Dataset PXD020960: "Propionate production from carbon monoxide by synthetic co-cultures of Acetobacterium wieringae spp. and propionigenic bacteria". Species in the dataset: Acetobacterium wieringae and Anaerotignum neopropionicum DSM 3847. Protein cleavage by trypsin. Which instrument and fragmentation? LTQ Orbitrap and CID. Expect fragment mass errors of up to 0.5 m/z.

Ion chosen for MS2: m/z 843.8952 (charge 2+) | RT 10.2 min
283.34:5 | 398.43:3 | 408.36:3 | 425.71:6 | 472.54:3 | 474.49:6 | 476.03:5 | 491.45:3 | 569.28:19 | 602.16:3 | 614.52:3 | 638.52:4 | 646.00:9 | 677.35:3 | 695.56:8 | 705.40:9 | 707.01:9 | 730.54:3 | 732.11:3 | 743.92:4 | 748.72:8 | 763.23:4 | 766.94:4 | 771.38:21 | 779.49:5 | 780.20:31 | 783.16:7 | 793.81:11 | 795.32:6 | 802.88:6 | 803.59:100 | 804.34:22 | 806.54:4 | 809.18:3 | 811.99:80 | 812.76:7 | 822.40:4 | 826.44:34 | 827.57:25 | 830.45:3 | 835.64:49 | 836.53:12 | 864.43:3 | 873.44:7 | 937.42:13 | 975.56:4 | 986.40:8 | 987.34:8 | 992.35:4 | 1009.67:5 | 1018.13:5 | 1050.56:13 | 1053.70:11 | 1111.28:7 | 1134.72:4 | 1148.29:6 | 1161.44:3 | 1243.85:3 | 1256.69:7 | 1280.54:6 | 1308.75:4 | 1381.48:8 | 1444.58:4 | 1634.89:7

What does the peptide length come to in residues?
Residue count: 14.

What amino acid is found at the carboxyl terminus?
R = arginine.

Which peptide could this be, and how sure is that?
KNHQEINQGVM[Oxidation]C[Carbamidomethyl]GR
Match confidence: 0.99

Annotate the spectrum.
638.52 is y5; 695.56 is y6; 937.42 is y8; 1050.56 is y9; 1444.58 is y12; 780.20 is y13^2+; 864.43 is b7; 992.35 is b8; 677.35 is y6-H2O; 806.54 is y7-NH3; 1161.44 is y10-H2O; 491.45 is b4-NH3; 975.56 is b8-NH3